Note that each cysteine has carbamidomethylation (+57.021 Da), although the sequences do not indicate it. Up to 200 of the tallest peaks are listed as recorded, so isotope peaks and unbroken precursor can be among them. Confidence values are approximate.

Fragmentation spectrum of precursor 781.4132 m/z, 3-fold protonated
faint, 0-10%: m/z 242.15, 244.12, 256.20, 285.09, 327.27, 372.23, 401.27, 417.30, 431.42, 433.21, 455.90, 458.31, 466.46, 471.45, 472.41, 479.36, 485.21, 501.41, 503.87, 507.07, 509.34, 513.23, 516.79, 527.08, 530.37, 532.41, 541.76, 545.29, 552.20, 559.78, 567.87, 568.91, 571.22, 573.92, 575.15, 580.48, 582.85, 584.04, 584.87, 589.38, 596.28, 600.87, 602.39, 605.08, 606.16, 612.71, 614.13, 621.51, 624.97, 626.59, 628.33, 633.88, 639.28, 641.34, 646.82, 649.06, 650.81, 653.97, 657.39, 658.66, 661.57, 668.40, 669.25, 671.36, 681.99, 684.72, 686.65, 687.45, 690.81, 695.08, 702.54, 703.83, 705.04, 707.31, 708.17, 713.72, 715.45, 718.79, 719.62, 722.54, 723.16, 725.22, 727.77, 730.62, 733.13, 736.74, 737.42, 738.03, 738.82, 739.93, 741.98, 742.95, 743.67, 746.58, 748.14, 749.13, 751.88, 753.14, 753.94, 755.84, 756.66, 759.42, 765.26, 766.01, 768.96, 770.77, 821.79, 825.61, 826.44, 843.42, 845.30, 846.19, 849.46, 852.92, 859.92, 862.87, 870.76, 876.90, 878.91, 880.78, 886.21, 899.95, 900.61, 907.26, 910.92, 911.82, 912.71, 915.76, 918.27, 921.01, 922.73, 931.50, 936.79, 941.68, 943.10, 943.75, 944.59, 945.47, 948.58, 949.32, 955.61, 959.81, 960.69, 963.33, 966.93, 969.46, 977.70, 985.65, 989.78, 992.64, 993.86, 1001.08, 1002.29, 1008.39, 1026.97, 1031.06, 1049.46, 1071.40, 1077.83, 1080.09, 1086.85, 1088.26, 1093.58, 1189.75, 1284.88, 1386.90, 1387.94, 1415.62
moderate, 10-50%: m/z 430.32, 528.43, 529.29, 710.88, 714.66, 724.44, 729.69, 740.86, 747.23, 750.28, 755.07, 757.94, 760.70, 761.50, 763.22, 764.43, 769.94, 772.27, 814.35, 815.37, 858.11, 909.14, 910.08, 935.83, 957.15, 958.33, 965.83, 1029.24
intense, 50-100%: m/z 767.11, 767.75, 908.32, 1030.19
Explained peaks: 430.32 = y4; 545.29 = y5; 908.32 = y17 2+; 965.83 = y18 2+; 528.43 = b5; 729.69 = b14 2+; 957.15 = b18 2+; 737.42 = y14 2+ or b7-NH3; 431.42 = y4 M+1
Putative IDs: {"LK[Carbamyl]GADPEDVITGAFKVLDPEGK": 0.55, "[Carbamyl]-LKGADPEDVITGAFKVLDPEGK": 0.30, "other": 0.15}
The doubt is over which residue is modified.

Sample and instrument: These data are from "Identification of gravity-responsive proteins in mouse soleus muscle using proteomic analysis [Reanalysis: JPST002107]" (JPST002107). Taxon: Mus musculus. Sample conditions: strain: C57BL/6J; material: soleus muscle; treatment: hindlimb unloading. Digestion enzyme: trypsin. The instrument in this experiment was LTQ Orbitrap Elite. MS2 resolution: low (0.5 m/z tolerance).